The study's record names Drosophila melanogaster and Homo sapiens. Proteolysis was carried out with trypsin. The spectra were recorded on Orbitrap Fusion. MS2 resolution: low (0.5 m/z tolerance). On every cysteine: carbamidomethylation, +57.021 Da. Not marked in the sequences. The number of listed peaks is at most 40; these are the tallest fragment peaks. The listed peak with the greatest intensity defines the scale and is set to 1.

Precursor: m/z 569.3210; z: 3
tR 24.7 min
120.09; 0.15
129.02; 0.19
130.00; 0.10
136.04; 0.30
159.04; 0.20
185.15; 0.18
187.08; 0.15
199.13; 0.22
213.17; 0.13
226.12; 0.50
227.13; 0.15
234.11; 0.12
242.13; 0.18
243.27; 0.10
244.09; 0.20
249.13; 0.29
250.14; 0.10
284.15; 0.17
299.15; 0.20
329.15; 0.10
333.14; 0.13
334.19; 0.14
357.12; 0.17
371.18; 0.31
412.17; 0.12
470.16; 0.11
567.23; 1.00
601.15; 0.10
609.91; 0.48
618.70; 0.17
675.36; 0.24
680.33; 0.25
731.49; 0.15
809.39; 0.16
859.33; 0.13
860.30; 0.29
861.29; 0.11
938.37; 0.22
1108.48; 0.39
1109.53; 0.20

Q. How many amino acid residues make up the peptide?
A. 16 residues long.

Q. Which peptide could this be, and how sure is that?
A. {"GSVIIQGLEEIPVHSK": 0.99}

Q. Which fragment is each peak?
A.
234.11	y2+ +SK
371.18	y3+ +H
567.23	y5+ +PV
284.15	y5++
680.33	y6+ +I
809.39	y7+ +E
938.37	y8+ +E
1108.48	y10+ +GL
675.36	y12++ +IQ
244.09	b3+ +GSV
357.12	b4+ +I
129.02	y1-H2O+
226.12	b3-H2O+
329.15	a4+
609.91	b12-H2O++ or y11-H2O++
618.70	y11++ or b12++
1109.53	y10+ M+1

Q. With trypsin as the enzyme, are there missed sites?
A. No missed sites.

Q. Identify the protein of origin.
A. Kinesin-like protein Klp61F (Klp61F, P46863, Drosophila melanogaster), residues 188 to 203.

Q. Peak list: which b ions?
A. b3 and b4.

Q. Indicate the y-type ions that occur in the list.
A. y2, y3, y5, y6, y7, y8, y10 and y12.